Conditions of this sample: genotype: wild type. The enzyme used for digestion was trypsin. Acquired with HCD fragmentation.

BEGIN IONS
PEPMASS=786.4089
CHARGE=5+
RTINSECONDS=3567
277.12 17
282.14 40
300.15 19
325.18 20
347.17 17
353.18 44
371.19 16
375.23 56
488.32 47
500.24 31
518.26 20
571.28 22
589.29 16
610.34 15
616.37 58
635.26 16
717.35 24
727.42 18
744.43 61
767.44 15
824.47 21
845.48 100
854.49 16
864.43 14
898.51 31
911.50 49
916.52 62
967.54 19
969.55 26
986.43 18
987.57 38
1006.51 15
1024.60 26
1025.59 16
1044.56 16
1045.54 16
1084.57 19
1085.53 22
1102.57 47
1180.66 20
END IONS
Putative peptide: QVAGTMKLELAQYREVAAFAQFGSDLDAATQQLLSR with an M+1 precursor
Chance of being right: 45%
Also possible: Q[+0.9840]VAGTMKLELAQYREVAAFAQFGSDLDAATQQLLSR [10%]
Deamidation and a 13C precursor both add about 1 Da.
Observed mass: 3927.008 Da (M+1 peak)
Explained peaks (top candidate): 845.48 = y_7, 916.52 = y_8, 744.43 = y_6, 616.37 = y_5, 375.23 = y_3, 488.32 = y_4, 1102.57 = y_10, 282.14 = b_3-17, 987.57 = y_9, 898.51 = y_8-18, 969.55 = y_9-18, 1085.53 = y_10-17, 1084.57 = y_10-18, 300.15 = int EVA, 727.42 = y_6-17, 347.17 = int FAQ, 1045.54 = b_19-17(2+), 371.19 = int EVAA